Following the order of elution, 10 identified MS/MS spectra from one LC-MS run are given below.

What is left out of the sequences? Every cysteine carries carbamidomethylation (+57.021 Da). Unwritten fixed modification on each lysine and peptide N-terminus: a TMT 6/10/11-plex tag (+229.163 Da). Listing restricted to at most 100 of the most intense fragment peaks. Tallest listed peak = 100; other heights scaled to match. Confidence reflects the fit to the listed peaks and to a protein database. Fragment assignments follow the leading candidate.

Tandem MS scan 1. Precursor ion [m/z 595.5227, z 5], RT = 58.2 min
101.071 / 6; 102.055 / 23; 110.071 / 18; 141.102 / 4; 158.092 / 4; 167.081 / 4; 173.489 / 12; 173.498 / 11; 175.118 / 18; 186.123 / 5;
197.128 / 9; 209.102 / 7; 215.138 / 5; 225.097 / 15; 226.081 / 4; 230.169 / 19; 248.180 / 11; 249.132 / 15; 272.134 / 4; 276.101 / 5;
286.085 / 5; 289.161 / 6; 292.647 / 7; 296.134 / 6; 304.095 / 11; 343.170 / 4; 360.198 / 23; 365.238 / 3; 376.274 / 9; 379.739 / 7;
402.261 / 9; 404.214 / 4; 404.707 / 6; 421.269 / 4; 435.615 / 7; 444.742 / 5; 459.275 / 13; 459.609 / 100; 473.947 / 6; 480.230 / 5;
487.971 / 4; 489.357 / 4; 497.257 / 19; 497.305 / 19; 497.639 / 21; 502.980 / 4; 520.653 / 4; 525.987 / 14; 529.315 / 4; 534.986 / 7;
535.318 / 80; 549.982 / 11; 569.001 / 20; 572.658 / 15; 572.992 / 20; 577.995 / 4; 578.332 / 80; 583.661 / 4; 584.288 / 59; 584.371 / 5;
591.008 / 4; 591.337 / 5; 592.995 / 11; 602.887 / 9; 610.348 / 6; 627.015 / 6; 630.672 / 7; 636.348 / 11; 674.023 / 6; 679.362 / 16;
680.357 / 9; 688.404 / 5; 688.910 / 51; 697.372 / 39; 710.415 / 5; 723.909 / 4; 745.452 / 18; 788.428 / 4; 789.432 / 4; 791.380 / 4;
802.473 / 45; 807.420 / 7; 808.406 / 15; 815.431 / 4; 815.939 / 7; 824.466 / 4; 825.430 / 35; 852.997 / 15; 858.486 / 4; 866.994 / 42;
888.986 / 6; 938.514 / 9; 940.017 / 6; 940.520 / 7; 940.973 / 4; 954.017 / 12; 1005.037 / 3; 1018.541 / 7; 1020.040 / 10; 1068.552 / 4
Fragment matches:
175.118: y1+
289.161: y2+
360.198: y3+
497.257: y4+
249.132: y4++
602.887: b4++
402.261: b4+++
421.269: b5+++
688.910: b6++
459.609: b6+++
745.452: b7++
497.305: b7+++
802.473: b8++
535.318: b8+++
866.994: b9++
578.332: b9+++
940.520: b10++
1005.037: b11++
788.428: b14+++
158.092: y1-NH3+
272.134: y2-NH3+
343.170: y3-NH3+
480.230: y4-NH3+
858.486: b9-NH3++
209.102: int. HA
101.071: immonium Q
102.055: immonium E
110.071: immonium H
230.169: cleaved tag
497.639: b7+++ 13C
Possible identities:
1. KKMEGDLNEM(ox)EIQLNHANR 99%
Calculated monoisotopic mass: 2972.5780 Da | Measured neutral mass: 2972.577 Da

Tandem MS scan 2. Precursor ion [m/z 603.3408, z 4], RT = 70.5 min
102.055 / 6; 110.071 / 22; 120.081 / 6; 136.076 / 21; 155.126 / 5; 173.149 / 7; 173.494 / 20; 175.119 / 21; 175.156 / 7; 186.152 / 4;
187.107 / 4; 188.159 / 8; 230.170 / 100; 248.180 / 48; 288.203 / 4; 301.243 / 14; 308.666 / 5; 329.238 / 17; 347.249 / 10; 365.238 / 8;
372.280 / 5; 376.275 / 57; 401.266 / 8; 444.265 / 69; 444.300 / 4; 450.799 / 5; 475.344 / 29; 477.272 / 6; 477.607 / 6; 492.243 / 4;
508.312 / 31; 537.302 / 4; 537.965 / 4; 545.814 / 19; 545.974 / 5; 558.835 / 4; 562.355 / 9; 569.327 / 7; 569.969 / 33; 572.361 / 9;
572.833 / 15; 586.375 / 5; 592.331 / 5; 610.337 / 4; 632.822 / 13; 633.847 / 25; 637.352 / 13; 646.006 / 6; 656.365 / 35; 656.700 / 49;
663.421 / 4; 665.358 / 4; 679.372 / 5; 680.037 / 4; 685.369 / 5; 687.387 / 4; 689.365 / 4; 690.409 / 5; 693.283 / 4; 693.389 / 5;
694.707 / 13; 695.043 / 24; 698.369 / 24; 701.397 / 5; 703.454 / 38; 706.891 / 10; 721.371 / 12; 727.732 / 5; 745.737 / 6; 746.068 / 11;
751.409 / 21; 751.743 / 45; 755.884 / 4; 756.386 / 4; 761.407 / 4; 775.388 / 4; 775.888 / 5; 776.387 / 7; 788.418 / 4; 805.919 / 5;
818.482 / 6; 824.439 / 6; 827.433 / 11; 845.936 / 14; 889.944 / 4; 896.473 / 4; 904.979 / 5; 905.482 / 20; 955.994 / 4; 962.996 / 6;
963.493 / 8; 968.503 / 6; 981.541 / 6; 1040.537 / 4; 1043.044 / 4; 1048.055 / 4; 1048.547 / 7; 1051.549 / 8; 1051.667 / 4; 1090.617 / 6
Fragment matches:
376.275: y1+
475.344: y2+
703.454: y4+
818.482: y5+
981.541: y6+
569.327: y7++
633.847: y8++
698.369: y9++
755.884: y10++
656.365: y12+++
694.707: y13+++
329.238: b1+
444.265: b2+
401.266: b3++
450.799: b4++
508.312: b5++
572.833: b6++
637.352: b7++
477.272: b8+++
569.969: b10+++
968.503: b12++
646.006: b12+++
586.375: y3-H2O+
689.365: y9-H2O++
706.891: b8-NH3++
788.418: b9-NH3++
845.936: b10-NH3++
301.243: a1+
572.361: int. DKV
687.387: int. DKVD
701.397: int. KVDE
102.055: immonium E
136.076: immonium Y
230.170: cleaved tag
477.607: b8+++ 13C
656.700: y12+++ 13C
695.043: y13+++ 13C
756.386: y10++ 13C
Possible identities:
1. VDKVDEERYDVEVK 99%
Calculated monoisotopic mass: 2409.3360 Da | Measured neutral mass: 2409.334 Da

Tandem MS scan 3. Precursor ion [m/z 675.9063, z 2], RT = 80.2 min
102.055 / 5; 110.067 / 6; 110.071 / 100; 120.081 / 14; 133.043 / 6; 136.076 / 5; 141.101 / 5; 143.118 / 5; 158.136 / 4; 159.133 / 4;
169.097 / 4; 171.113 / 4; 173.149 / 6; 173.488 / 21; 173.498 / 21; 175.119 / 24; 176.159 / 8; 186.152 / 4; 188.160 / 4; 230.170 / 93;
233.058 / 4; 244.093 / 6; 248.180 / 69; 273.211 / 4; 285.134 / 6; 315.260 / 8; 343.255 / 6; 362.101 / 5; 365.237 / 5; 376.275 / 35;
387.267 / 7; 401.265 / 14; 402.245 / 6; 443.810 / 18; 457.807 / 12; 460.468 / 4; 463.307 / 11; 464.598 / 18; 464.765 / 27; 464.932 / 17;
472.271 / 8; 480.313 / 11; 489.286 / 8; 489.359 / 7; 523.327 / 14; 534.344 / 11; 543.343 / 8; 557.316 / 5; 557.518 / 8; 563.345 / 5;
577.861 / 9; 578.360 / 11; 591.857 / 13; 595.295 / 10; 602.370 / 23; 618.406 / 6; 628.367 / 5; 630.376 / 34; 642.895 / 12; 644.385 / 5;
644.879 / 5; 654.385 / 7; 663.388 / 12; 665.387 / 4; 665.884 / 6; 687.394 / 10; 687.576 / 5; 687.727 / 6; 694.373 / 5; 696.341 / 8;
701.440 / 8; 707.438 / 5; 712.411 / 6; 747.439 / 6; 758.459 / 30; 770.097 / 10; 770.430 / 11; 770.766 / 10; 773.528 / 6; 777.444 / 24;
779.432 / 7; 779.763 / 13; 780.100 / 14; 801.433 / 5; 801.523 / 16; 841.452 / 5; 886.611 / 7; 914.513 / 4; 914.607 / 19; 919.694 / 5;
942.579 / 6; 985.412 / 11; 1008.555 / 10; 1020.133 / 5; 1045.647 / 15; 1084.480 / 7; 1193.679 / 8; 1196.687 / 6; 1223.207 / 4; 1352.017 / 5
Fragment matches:
175.119: y1+
402.245: y3+
1008.555: y8+
343.255: b1+
480.313: b2+
707.438: b4+
315.260: a1+
102.055: immonium E
110.071: immonium H
230.170: cleaved tag
Possible identities:
1. LHINIENLR 90%
Calculated monoisotopic mass: 1349.7982 Da | Measured neutral mass: 1349.798 Da

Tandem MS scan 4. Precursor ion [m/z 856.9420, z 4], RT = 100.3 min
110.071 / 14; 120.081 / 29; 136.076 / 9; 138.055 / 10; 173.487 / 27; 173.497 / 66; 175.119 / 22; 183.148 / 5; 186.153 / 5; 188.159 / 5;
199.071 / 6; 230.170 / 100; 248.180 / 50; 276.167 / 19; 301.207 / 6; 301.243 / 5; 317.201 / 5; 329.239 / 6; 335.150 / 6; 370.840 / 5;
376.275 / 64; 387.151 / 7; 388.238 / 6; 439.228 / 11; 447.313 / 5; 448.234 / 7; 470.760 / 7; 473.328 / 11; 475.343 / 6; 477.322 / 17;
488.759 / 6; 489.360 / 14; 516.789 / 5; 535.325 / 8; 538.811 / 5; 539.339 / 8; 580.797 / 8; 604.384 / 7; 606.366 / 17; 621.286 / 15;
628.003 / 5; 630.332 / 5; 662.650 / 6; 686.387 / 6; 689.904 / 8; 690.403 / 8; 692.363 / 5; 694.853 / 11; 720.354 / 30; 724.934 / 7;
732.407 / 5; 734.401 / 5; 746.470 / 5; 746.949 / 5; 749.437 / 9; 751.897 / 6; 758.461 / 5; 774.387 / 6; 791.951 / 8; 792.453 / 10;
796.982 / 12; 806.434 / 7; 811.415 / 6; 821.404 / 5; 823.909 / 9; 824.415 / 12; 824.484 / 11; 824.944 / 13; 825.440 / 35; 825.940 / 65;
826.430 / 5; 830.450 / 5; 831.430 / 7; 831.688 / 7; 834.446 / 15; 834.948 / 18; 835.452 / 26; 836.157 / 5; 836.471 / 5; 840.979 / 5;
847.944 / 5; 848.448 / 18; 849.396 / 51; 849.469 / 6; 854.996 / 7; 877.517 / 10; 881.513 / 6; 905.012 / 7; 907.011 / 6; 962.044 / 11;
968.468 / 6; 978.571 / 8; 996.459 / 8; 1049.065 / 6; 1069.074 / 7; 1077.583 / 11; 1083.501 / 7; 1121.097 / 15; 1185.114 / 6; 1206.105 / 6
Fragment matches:
376.275: y1+
477.322: y2+
606.366: y3+
877.517: y6+
978.571: y7+
796.982: y11++
905.012: y13++
962.044: y14++
1049.065: y16++
1077.583: y17++
1121.097: y18++
317.201: b1+
621.286: b4+
720.354: b5+
849.396: b6+
996.459: b7+
1083.501: b8+
1069.074: y17-NH3++
692.363: a5+
821.404: a6+
968.468: a7+
120.081: immonium F
230.170: cleaved tag
Possible identities:
1. SCSGVEFSTSGSSNTDTGKVTGTLETK 99%
Calculated monoisotopic mass: 3423.7284 Da | Measured neutral mass: 3423.739 Da

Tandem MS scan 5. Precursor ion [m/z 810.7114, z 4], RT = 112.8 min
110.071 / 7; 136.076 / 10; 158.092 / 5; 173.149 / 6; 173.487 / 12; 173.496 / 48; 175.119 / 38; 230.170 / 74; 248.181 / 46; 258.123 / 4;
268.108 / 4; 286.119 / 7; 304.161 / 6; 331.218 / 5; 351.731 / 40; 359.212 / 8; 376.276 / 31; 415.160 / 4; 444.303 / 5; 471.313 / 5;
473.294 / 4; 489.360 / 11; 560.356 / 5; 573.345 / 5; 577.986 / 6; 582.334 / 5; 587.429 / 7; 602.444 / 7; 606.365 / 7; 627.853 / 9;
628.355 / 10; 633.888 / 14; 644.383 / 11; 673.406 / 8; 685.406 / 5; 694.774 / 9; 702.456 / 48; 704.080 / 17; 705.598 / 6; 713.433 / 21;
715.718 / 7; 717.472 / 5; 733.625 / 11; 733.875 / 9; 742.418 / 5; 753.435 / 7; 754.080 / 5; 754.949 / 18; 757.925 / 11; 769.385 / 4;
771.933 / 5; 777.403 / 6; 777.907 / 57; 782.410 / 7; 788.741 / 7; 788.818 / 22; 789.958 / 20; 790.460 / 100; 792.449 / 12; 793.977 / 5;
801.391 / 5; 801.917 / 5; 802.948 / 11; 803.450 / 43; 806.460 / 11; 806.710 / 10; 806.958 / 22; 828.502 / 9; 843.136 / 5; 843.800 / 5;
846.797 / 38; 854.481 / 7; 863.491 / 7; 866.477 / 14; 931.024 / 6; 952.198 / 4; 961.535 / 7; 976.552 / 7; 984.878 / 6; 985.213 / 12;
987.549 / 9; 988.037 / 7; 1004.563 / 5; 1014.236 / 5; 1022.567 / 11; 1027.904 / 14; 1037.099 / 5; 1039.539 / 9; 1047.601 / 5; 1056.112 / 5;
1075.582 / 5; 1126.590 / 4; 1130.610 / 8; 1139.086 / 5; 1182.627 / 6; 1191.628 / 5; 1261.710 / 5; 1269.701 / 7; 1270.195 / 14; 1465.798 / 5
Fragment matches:
175.119: y1+
713.433: y7+
633.888: y12++
754.949: y14++
704.080: y17+++
742.418: y18+++
1269.701: y21++
846.797: y21+++
587.429: b1+
702.456: b2+
351.731: b2++
1130.610: b6+
866.477: b9++
577.986: b9+++
987.549: b11++
715.718: b13+++
843.136: b16+++
984.878: b21+++
1022.567: b22+++
158.092: y1-NH3+
803.450: y15-H2O++
806.460: p-NH3++++
230.170: cleaved tag
806.710: p-NH3++++ 13C
806.958: p-NH3++++ 13C2
985.213: b21+++ 13C
1270.195: y21++ 13C
Possible identities:
1. KDPSEDKEDIEGNLLRPTGVALR 90%
Calculated monoisotopic mass: 3238.8130 Da | Measured neutral mass: 3238.816 Da

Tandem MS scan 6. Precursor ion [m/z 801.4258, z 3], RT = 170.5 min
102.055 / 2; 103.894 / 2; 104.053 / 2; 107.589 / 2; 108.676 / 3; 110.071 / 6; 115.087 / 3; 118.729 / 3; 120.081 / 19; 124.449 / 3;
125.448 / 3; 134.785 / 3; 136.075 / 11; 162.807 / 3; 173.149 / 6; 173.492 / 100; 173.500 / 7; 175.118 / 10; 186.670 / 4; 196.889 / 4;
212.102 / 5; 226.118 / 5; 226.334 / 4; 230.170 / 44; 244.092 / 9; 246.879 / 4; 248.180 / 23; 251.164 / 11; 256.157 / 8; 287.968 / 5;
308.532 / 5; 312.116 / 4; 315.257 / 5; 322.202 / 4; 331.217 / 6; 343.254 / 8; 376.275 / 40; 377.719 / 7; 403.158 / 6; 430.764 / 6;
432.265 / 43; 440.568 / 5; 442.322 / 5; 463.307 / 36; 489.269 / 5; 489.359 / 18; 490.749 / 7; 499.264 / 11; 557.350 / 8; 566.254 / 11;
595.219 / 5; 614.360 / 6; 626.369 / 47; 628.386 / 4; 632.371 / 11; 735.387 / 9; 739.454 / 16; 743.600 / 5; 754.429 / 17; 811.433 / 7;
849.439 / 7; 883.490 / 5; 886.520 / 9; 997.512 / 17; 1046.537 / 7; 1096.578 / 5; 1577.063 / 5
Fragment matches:
376.275: y1+
463.307: y2+
739.454: y4+
886.520: y5+
331.217: b1+
432.265: b2+
626.369: b4+
754.429: b5+
997.512: b7+
1096.578: b8+
566.254: int. PPQQD
120.081: immonium F
136.075: immonium Y
230.170: cleaved tag
Possible identities:
1. TTPPQQDVDGTFFLYSK 99%
Calculated monoisotopic mass: 2401.2571 Da | Measured neutral mass: 2401.256 Da

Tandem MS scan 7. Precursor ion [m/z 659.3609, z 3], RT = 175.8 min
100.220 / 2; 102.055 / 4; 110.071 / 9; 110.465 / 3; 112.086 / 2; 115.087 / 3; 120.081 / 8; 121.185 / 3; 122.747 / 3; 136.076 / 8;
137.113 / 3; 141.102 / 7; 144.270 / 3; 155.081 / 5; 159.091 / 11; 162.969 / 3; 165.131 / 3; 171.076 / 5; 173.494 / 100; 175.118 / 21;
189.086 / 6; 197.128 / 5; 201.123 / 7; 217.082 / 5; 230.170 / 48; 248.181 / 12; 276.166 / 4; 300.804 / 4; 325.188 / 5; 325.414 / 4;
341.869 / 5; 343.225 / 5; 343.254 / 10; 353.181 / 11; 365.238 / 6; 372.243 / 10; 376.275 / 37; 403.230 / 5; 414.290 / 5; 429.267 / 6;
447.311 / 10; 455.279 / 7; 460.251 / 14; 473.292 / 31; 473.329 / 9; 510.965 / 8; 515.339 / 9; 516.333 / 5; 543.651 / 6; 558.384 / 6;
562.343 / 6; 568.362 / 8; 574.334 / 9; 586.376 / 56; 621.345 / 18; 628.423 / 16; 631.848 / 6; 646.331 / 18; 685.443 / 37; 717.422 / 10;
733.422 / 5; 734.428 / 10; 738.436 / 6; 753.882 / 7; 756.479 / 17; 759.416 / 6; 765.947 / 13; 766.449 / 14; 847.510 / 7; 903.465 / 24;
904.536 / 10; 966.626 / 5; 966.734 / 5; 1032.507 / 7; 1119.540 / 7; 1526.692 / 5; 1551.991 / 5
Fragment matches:
175.118: y1+
403.230: y3+
460.251: y4+
646.331: y5+
759.416: y6+
903.465: y8+
1032.507: y9+
1119.540: y10+
372.243: b2+
473.292: b3+
586.376: b4+
685.443: b5+
756.479: b6+
455.279: b3-H2O+
568.362: b4-H2O+
558.384: a4+
102.055: immonium E
112.086: immonium R-NH3
159.091: immonium W
230.170: cleaved tag
Possible identities:
1. AATIVATSEGSLWGLDR 99%
Calculated monoisotopic mass: 1975.0577 Da | Measured neutral mass: 1975.061 Da

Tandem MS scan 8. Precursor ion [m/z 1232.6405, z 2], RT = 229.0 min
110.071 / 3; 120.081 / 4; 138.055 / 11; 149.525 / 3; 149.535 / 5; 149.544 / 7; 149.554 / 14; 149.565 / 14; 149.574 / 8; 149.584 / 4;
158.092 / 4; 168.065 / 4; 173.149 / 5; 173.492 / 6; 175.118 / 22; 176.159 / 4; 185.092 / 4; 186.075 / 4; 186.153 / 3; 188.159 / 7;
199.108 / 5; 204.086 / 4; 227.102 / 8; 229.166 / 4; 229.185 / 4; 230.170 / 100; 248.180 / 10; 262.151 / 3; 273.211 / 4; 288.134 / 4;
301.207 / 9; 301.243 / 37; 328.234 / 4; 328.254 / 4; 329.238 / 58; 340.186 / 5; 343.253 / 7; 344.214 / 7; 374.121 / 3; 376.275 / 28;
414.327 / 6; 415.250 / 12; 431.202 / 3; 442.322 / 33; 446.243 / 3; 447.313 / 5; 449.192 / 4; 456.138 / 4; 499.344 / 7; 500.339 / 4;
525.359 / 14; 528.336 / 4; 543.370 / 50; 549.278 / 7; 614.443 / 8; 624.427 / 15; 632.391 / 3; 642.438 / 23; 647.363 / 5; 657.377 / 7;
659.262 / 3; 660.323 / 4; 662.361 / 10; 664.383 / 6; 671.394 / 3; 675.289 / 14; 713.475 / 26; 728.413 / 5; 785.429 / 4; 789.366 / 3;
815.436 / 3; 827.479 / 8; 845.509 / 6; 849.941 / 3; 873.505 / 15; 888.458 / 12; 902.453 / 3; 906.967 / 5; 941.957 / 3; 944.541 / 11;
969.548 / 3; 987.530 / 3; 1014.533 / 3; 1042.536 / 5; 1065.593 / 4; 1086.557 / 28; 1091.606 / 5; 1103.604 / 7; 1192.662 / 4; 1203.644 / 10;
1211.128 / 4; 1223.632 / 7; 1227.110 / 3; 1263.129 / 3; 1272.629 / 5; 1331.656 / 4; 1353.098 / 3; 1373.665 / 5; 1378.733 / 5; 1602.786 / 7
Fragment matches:
175.118: y1+
262.151: y2+
549.278: y4+
662.361: y5+
888.458: y7+
1086.557: y9+
1272.629: y11+
1373.665: y12+
329.238: b1+
442.322: b2+
543.370: b3+
642.438: b4+
713.475: b5+
873.505: b6+
944.541: b7+
1091.606: b8+
1192.662: b9+
1378.733: b11+
158.092: y1-NH3+
431.202: y3-NH3+
525.359: b3-H2O+
624.427: b4-H2O+
301.243: a1+
414.327: a2+
614.443: a4+
845.509: a6+
1223.632: p-H2O++
199.108: int. PT
227.102: int. EP
288.134: int. TW
340.186: int. PEI
120.081: immonium F
230.170: cleaved tag
Possible identities:
1. VLTVACAFTGEPTPEITWSR 99%
Calculated monoisotopic mass: 2463.2671 Da | Measured neutral mass: 2463.266 Da

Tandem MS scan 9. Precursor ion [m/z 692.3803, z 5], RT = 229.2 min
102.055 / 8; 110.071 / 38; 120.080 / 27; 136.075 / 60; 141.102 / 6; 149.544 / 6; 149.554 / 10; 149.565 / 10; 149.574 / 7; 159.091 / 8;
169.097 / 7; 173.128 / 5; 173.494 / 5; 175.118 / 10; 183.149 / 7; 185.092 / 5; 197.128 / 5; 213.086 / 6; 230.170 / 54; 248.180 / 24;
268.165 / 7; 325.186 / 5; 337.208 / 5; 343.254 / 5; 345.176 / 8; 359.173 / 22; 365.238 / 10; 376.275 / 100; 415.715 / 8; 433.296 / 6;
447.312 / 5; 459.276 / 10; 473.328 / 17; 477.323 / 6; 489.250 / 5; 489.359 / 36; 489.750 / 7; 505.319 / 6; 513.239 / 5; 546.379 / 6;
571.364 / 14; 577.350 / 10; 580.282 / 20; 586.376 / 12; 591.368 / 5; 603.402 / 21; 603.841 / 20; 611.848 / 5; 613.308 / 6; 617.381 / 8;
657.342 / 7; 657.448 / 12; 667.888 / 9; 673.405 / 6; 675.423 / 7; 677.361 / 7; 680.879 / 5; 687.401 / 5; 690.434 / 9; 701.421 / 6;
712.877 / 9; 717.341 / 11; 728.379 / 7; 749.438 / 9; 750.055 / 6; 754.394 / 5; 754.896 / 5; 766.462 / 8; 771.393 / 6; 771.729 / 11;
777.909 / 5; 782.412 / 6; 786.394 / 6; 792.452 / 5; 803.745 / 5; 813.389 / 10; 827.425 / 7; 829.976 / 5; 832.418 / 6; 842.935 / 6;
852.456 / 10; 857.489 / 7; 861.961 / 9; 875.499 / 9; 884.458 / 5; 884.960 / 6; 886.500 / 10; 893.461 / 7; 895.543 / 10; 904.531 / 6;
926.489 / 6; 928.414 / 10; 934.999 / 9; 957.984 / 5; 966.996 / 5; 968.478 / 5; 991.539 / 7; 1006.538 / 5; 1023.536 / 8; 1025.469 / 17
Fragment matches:
376.275: y1+
489.359: y2+
603.402: y3+
766.462: y4+
603.841: b6++
677.361: b7++
712.877: b8++
786.394: b9++
842.935: b10++
893.461: b11++
966.996: b12++
1023.536: b13++
728.379: b14+++
771.393: b15+++
803.745: b16+++
827.425: b17+++
586.376: y3-NH3+
749.438: y4-NH3+
884.458: b11-H2O++
957.984: b12-H2O++
268.165: int. PAV
102.055: immonium E
110.071: immonium H
120.080: immonium F
136.075: immonium Y
230.170: cleaved tag
771.729: b15+++ 13C
884.960: b11-H2O++ 13C
Possible identities:
1. FDKIEDM(ox)AM(ox)LTFLHEPAVLYNLK 99%
Calculated monoisotopic mass: 3456.8646 Da | Measured neutral mass: 3456.865 Da

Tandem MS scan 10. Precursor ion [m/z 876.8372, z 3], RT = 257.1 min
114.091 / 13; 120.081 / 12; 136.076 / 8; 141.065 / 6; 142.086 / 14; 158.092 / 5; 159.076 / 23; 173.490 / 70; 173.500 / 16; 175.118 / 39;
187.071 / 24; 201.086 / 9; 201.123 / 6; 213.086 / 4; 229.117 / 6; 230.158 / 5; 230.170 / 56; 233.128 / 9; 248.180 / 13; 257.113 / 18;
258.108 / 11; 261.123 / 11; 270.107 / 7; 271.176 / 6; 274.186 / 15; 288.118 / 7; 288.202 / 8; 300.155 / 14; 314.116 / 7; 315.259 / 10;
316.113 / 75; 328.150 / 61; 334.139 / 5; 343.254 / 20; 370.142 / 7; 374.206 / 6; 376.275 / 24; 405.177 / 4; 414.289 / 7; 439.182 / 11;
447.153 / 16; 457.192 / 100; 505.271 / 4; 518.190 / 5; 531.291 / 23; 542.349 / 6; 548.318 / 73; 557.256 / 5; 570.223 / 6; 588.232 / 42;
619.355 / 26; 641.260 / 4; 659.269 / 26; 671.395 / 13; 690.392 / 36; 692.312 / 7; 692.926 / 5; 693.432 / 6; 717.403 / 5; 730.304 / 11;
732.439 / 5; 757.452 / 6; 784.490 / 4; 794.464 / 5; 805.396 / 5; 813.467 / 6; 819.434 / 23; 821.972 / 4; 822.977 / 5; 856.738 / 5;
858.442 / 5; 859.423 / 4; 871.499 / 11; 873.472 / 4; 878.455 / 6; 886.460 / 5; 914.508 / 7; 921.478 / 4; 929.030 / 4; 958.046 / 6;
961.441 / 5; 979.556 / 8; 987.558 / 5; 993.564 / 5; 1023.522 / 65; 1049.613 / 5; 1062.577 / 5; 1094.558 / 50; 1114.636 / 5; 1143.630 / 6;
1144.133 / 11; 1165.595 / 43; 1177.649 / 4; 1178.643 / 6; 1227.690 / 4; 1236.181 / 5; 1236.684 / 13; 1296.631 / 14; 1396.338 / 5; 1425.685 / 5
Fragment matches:
175.118: y1+
274.186: y2+
531.291: y4+
873.472: y8+
979.556: y16++
1143.630: y19++
343.254: b1+
414.289: b2+
542.349: b3+
671.395: b4+
914.508: b7+
692.926: b9++
757.452: b10++
821.972: b11++
929.030: b13++
1049.613: b16++
1227.690: b19++
158.092: y1-NH3+
813.467: b11-NH3++
315.259: a1+
230.170: cleaved tag
693.432: b9++ 13C
1144.133: y19++ 13C
Possible identities:
1. IAQEATALKEELTGALQEVR 90%
Calculated monoisotopic mass: 2627.4900 Da | Measured neutral mass: 2627.490 Da

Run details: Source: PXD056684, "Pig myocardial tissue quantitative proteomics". The origin of the sample is Sus scrofa domesticus. Experimental condition: strain: Large White; material: myocardial tissue. The peptides come from proteins digested with trypsin. Run on Orbitrap Fusion, fragmented with HCD.